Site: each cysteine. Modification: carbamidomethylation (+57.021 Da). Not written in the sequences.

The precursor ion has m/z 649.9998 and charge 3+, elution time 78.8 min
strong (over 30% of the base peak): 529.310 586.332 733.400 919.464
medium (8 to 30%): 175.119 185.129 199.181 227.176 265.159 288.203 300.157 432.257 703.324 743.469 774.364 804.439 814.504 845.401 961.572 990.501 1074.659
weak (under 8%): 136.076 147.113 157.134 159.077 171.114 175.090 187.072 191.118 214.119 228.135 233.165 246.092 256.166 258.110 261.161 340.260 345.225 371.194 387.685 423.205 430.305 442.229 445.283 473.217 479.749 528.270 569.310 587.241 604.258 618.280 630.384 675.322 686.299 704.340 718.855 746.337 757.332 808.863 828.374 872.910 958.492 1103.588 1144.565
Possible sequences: {"AGVNMMVAALADAFGPSGIR": "99%"}
Monoisotopic mass: 1946.9706 Da
Error: +3.6 ppm
Explained intensity: 68%
Cleavages seen: 16 of 19
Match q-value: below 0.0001
Source protein: Glucose 1-dehydrogenase (GPY51_03995, A0A6L9JG89)
Organism: Photorhabdus laumondii
Stretches of unproven order: A1-V3, N4-M5
Ion assignments:
ion	m/z
y1	175.119
y2	288.203
y3	345.225
y4	432.257
y5	529.310
y5(2+)	265.159
y6	586.332
y7	733.400
y8	804.439
y9	919.464
y10	990.501
y11	1103.588
b3	228.135
b5	473.217
b6	604.258
b7	703.324
b8	774.364
b9	845.401
b10	958.492
y6-NH3	569.310
b7-NH3	686.299
b8-NH3	757.332
b9-NH3	828.374
internal-AL-CO	157.134
internal-AD-CO	159.077
internal-VA	171.114
internal-AL	185.129
internal-AD	187.072
internal-VN	214.119
internal-NM	246.092
internal-AAL	256.166
internal-ADA	258.110
internal-LAD	300.157
internal-ALAD	371.194

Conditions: The sample material stems from Photorhabdus laumondii. Cell pellets lysed in deoxycholate buffer, reduced with TCEP, alkylated with chloroacetamide, trypsin digested, desalted on C18 spin columns; nanoLC C18 30 min gradient on Q Exactive Plus, label-free quantification. Digestion: trypsin.